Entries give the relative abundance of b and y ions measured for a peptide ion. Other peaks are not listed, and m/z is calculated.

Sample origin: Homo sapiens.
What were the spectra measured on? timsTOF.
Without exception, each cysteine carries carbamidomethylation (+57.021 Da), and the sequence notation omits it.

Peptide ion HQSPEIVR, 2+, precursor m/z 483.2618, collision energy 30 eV
266.125 33 b_2
353.157 25 b_3
387.271 36 y_3
516.314 18 y_4
579.252 9 b_5
613.367 32 y_5
692.336 20 b_6
700.399 100 y_6
791.405 22 b_7
828.457 94 y_7

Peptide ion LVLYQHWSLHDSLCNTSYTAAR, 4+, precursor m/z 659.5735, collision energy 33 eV
317.193 100 y_3
418.241 66 y_4
514.272 35 b_8(2+)
581.304 83 y_5
668.336 38 y_6
696.857 41 b_11(2+)
740.373 62 b_12(2+)
754.425 38 b_6
769.384 41 y_7
876.930 86 b_14(2+)
883.427 38 y_8
933.951 42 b_15(2+)
1027.536 31 b_8

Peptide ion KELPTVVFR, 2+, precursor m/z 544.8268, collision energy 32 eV
258.145 9 b_2
322.187 15 y_2
371.229 40 b_3
421.256 17 y_3
468.282 19 b_4
569.329 12 b_5
621.372 16 y_5
668.398 14 b_6
718.425 100 y_6
767.466 14 b_7
831.509 8 y_7
960.551 11 y_8

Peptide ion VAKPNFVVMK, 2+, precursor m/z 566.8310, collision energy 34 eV
278.153 28 y_2
377.222 6 y_3
476.290 28 y_4
623.359 17 y_5
657.372 17 b_6
737.401 21 y_6
756.440 30 b_7
834.454 100 y_7
855.509 79 b_8
962.549 18 y_8
1033.586 34 y_9

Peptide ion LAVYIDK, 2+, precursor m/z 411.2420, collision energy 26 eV
262.140 17 y_2
284.197 20 b_3
375.224 87 y_3
447.260 19 b_4
538.287 100 y_4
637.356 92 y_5
708.393 74 y_6

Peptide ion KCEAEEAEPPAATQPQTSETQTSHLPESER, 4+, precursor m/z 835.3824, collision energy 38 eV
418.175 39 b_3
474.192 28 b_8(2+)
489.213 25 b_4
520.236 9 y_4
522.719 43 b_9(2+)
528.259 24 y_9(2+)
571.245 44 b_10(2+)
606.764 39 b_11(2+)
617.289 11 y_5
618.255 38 b_5
642.282 31 b_12(2+)
692.806 20 b_13(2+)
707.334 74 y_12(2+)
730.373 62 y_6
747.298 20 b_6
750.850 33 y_13(2+)
756.835 30 b_14(2+)
801.374 13 y_14(2+)
818.335 22 b_7
867.432 36 y_7
913.929 100 y_16(2+)
947.378 52 b_8
954.464 25 y_8
977.959 39 y_17(2+)
1028.483 32 y_18(2+)
1044.430 4 b_9
1055.512 55 y_9
1064.001 17 y_19(2+)
1148.046 18 y_21(2+)
1196.572 4 y_22(2+)
1283.557 14 b_12

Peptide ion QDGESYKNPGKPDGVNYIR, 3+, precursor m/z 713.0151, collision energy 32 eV
467.243 100 y_8(2+)
565.309 26 y_4
602.783 76 b_11(2+)
664.378 49 y_5
721.399 16 y_6
729.397 64 y_13(2+)
854.444 68 y_15(2+)
933.479 11 y_8
1004.990 77 y_18(2+)
1019.443 56 b_9

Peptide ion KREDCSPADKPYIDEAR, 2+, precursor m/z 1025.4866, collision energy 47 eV
375.199 80 y_3
863.426 70 y_7
944.425 100 b_8
991.521 87 y_8
1059.452 75 b_9

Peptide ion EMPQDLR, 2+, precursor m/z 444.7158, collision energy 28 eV
288.203 73 y_2
358.143 14 b_3
403.230 100 y_3
531.289 29 y_4
628.341 22 y_5
714.313 31 b_6
759.382 20 y_6

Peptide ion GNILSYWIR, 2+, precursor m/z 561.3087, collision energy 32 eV
285.156 23 b_3
474.282 54 y_3
637.346 85 y_4
724.378 100 y_5
837.462 44 y_6
950.546 15 y_7